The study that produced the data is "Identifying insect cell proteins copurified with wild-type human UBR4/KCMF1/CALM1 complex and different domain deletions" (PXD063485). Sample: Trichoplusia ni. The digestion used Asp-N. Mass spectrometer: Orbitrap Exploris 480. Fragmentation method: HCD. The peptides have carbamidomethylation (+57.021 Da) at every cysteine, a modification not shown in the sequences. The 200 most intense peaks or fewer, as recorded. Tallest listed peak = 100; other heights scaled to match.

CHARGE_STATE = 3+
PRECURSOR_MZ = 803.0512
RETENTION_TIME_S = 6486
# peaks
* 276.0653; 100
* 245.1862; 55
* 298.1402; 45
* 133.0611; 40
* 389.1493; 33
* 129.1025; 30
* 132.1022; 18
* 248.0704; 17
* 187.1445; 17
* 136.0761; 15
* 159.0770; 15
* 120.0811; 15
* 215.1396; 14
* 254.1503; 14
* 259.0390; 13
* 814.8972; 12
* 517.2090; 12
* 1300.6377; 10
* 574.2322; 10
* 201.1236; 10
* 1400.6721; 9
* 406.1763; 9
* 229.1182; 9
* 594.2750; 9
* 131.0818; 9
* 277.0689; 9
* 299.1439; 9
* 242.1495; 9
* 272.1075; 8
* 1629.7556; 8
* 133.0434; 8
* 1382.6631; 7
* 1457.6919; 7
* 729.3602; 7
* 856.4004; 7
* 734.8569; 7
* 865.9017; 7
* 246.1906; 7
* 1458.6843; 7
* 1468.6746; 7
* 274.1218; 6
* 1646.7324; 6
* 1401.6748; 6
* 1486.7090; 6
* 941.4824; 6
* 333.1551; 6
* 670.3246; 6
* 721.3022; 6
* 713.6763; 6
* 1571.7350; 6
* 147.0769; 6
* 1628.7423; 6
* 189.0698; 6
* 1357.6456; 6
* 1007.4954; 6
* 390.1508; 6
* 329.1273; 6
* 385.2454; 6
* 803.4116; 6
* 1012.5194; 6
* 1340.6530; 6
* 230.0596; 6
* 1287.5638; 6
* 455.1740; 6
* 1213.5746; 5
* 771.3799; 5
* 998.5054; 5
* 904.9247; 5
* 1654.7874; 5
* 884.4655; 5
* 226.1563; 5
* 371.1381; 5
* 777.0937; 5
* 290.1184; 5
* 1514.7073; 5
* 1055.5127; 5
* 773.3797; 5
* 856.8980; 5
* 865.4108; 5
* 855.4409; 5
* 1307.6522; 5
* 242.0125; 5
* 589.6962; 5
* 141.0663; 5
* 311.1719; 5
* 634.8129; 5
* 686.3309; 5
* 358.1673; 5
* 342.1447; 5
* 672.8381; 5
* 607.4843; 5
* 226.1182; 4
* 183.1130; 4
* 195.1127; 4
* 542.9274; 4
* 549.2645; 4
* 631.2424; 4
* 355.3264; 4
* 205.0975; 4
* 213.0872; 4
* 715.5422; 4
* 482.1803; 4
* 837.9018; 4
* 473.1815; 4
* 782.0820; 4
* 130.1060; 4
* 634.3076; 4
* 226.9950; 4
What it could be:
* DCLQGFQLTHSLGGGTGSGMGTLL [99%]
Theoretical neutral mass: 2406.1308 Da
Intensity explained: 42%
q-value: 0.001
Interpreted peaks: 276.0653 (b2), 245.1862 (y2), 389.1493 (b3), 132.1022 (y1), 248.0704 (a2), 120.0811 (imm(F)), 517.2090 (b4), 574.2322 (b5), 1400.6721 (b12), 277.0689 (b2 isotope), 272.1075 (int(MGT-H2O)), 133.0434 (imm(C(cam))), 1382.6631 (b12-H2O), 1457.6919 (b13), 729.3602 (b13^2+), 856.4004 (b17-H2O^2+), 246.1906 (y2 isotope), 1458.6843 (b13 isotope), 1401.6748 (b12 isotope), 1486.7090 (a14), 333.1551 (int(QGF)), 721.3022 (b6), 1571.7350 (b15), 1007.4954 (y12), 390.1508 (b3 isotope), 385.2454 (y4-H2O), 1287.5638 (b11), 1654.7874 (b16-H2O), 371.1381 (b3-H2O), 290.1184 (int(MGT)), 1514.7073 (b14), 856.8980 (b17-H2O^2+ isotope), 865.4108 (b17^2+), 672.8381 (y15^2+)